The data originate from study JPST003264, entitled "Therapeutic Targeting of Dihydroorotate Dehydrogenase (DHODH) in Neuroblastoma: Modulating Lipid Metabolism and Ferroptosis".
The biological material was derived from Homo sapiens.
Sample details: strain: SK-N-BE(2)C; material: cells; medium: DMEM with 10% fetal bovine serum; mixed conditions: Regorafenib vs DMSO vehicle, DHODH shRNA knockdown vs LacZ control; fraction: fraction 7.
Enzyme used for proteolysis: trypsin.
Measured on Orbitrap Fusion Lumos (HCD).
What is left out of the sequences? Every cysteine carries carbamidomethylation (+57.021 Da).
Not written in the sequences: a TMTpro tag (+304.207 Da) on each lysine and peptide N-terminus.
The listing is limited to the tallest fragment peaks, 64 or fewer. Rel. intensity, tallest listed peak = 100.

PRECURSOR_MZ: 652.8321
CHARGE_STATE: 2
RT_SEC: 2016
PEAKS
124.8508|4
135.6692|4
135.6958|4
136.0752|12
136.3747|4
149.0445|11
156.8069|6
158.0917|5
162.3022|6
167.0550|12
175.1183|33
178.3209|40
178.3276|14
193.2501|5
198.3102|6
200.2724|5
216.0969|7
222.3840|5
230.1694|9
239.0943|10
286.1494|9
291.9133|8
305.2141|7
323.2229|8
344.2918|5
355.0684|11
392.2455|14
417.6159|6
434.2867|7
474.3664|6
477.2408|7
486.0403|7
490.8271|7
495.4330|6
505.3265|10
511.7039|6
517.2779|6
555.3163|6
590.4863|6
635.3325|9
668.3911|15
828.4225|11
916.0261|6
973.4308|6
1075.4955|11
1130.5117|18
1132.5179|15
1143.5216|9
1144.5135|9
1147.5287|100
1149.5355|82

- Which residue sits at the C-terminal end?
  It is arginine (R).

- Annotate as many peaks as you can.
  175.1183	y1 +R
477.2408	y4 +SSQ
392.2455	b1 +S
505.3265	b2 +I
668.3911	b3 +Y
828.4225	b4 +C
158.0917	y1-NH3
286.1494	y2-NH3
136.0752	immonium Y
305.2141	tag ion

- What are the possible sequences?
  SIYCSSQR
Chance of being right: 98%

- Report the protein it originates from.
  Protein PRRC2B (PRRC2B, Q5JSZ5), residues 1098 to 1105.